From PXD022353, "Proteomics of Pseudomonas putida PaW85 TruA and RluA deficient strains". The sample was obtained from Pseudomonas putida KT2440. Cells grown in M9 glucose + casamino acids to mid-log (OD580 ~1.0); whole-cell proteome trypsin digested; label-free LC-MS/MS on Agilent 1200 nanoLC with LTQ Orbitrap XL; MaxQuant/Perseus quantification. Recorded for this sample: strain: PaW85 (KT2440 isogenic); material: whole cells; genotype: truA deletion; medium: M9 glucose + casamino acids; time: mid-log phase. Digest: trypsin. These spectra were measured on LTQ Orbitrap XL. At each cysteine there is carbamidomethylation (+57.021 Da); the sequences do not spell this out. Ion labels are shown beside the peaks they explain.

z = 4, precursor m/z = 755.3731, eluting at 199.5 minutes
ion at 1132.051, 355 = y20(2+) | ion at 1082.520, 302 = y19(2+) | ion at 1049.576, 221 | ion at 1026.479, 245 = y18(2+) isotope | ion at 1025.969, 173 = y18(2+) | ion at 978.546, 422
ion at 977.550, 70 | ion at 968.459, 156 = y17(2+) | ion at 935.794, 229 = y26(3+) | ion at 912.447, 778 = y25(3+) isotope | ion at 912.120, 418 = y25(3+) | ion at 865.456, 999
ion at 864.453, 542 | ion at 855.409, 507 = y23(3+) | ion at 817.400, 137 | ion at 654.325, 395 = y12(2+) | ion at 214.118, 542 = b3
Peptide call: AAAAGIDSVVLDHTQFDGREAFDAALMAR (very likely)
PTMs: none
Theoretical neutral mass: 3017.4665 Da
Explained intensity: 63%
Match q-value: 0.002
Observed mass: 3017.463 Da
Order taken from the database: G5-I6, D7-V9, H13-D17, G18-R29